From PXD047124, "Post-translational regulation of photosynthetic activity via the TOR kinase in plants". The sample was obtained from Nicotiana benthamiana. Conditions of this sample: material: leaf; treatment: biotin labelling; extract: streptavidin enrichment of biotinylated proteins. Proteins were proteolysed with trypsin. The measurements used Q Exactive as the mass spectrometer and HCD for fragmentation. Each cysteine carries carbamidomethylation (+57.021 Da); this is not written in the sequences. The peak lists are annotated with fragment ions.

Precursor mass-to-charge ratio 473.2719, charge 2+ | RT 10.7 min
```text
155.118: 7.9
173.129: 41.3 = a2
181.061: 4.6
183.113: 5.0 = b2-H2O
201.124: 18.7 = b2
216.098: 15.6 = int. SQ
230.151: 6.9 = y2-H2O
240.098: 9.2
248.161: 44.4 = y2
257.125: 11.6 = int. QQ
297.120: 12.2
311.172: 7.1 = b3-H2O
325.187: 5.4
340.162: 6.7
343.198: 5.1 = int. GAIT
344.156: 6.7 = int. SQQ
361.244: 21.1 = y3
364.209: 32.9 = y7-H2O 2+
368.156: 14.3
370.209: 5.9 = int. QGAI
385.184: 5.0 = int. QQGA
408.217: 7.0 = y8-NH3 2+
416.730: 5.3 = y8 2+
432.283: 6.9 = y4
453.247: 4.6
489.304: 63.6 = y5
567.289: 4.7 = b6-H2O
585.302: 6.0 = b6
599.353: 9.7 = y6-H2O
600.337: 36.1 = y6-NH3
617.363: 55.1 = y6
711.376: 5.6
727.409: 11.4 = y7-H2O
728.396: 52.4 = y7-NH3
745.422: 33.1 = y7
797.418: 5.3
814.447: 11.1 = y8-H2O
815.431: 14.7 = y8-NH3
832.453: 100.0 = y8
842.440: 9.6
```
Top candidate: LSQQGAITK, almost certain
Chemical formula: C40H72N12O14
Calculated mass: 944.5291 Da
Precursor error: +0.2 ppm
Intensity explained: 88%
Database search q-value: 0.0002
Order not fixed by the main ion series: T8-K9